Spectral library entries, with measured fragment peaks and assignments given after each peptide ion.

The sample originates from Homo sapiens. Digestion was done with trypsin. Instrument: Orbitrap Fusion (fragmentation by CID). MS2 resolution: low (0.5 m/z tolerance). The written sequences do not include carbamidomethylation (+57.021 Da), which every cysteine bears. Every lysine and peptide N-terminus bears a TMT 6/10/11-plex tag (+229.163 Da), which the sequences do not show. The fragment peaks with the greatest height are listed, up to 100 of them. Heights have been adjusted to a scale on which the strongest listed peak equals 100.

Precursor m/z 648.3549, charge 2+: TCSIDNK
230.0  12
230.9  2
303.2  7 a(1)
331.2  6 b(1)
359.2  3 y(1)-NH3
376.3  12 y(1)
400.1  4
431.1  2
445.4  4
446.2  3
463.3  2 a(2)
472.3  4
473.2  13 b(2)-H2O
474.6  4
483.4  3
485.8  2
488.5  3
489.3  3
490.3  100 y(2)
491.2  18 y(2) 13C
492.2  3
517.2  2
518.6  2
525.8  4
546.3  4
555.4  2
559.0  7
560.3  3 b(3)-H2O
569.4  2
571.4  4
573.2  4
578.4  12 b(3)
586.4  5
589.3  3
589.9  2
595.8  2
598.3  2
602.6  6
603.4  9
605.3  14 y(3)
606.3  4 y(3) 13C
613.3  3
614.1  5
615.2  5
616.1  20
616.9  23
618.1  8
620.6  2
624.3  8
625.6  2
626.7  29
630.4  17
631.5  11
632.6  4
633.3  3
634.0  9
634.8  3
639.2  39 parent-H2O²⁺
640.0  38
642.0  8
643.1  4
663.3  5
686.3  2
691.4  7 b(4)
692.4  2 b(4) 13C
696.4  6
698.1  4
710.6  4
718.3  5
720.9  3
726.4  2
729.7  4
746.4  3
754.2  3
788.3  3
791.3  3
801.0  3
805.5  12 y(5)
806.4  92 b(5)
807.4  30 b(5) 13C
808.3  4
819.4  2
825.5  2
893.1  3
920.4  6 b(6)
921.5  6
938.4  6
965.5  10 y(6)
966.4  4 y(6) 13C
1066.4  6
1067.3  3
1106.8  2
1120.6  5
1121.6  5
1123.6  4
1137.6  17
1138.5  23
1139.6  17
1140.6  16
1141.5  10
Certainty: 99%

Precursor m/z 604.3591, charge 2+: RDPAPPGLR
175.1  1
230.2  4
254.2  1
272.1  1
301.2  1
328.2  5 y(3)-NH3
343.3  2
344.3  8
345.2  2
370.3  8
371.4  1
376.2  1
383.2  1
386.2  8 b(1)
387.2  2 b(1) 13C
403.4  3
404.3  4
413.4  2
418.2  2
427.4  1
429.3  4
441.3  1
457.3  2
460.8  1
463.4  1
479.2  2
480.3  1
483.3  2
484.4  9 b(2)-NH3
485.3  2 b(2)-NH3 13C
500.4  3
501.3  66 b(2)
502.3  11 b(2) 13C
503.2  1
517.3  5
518.3  1
521.2  1
522.3  2 y(5)-NH3
525.7  2
526.5  21
539.4  7 y(5)
540.5  3 y(5) 13C
545.3  1
550.8  3
556.5  1
558.2  1
559.0  2
563.8  2
565.0  1
571.7  3
572.8  21
574.2  10
574.9  11
576.1  1
577.4  3
578.3  1
580.8  2
582.0  5
583.2  6
583.9  3
586.4  7
587.5  4
589.1  3
590.4  3
591.0  5
592.2  3
593.6  5
595.3  15 parent-H2O²⁺
596.1  46
598.2  1
648.7  1
669.4  4 b(4)
670.3  1 b(4) 13C
689.4  3 y(7)-H2O
690.4  3
706.8  1
707.5  100 y(7)
708.4  33 y(7) 13C
709.5  1
743.5  1
787.4  1
804.5  2
805.4  2
822.5  6 y(8)
823.5  2 y(8) 13C
827.1  1
833.4  1
853.5  1
906.4  1
907.4  1
1005.5  1
1033.6  7 b(8)
1034.6  3 b(8) 13C
1035.6  1
1049.5  2
1050.6  4
1051.6  5
1052.6  3
Certainty: 99%